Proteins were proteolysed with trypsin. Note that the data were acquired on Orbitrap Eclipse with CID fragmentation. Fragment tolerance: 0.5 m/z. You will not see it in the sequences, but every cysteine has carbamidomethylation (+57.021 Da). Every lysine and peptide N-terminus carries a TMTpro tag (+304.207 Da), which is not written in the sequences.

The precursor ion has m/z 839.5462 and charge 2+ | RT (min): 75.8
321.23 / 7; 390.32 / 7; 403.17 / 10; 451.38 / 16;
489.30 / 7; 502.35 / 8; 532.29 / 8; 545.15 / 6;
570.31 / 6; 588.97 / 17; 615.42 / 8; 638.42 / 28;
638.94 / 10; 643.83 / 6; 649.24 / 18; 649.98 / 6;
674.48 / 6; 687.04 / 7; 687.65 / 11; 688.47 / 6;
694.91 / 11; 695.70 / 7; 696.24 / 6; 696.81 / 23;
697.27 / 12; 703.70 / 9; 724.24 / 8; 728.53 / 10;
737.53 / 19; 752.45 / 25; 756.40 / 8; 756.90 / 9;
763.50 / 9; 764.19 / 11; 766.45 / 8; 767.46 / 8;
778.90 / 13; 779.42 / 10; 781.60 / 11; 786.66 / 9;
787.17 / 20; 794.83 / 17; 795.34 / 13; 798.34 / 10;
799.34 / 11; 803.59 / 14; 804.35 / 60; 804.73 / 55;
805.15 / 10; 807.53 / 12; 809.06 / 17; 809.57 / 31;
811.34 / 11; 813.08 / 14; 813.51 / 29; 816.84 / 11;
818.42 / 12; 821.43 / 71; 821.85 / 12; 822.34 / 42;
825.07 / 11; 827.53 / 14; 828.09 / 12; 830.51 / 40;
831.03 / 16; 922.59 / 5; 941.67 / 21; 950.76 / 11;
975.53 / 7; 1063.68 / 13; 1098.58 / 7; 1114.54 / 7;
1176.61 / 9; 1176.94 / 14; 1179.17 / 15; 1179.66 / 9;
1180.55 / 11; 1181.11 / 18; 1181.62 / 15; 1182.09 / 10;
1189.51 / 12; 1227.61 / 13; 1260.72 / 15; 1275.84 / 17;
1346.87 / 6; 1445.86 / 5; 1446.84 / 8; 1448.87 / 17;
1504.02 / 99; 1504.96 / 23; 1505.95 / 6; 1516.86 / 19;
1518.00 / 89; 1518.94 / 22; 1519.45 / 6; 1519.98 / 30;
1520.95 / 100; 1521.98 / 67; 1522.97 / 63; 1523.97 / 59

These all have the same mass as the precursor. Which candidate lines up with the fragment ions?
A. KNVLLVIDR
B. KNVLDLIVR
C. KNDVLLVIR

Option A. Matched b and y fragment ions: 17 for A, 11 for B and 7 for C.

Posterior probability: 0.99
Annotated peaks:
403.17: y3 +IDR
502.35: y4 +V
615.42: y5 +L
728.53: y6 +L
827.53: y7 +V
941.67: y8 +N
737.53: b1 +K
950.76: b3 +NV
1063.68: b4 +L
1176.94: b5 +L
1275.84: b6 +V
1504.02: b8 +ID
922.59: a3
830.51: prec-H2O(2+)
1504.96: b8 13C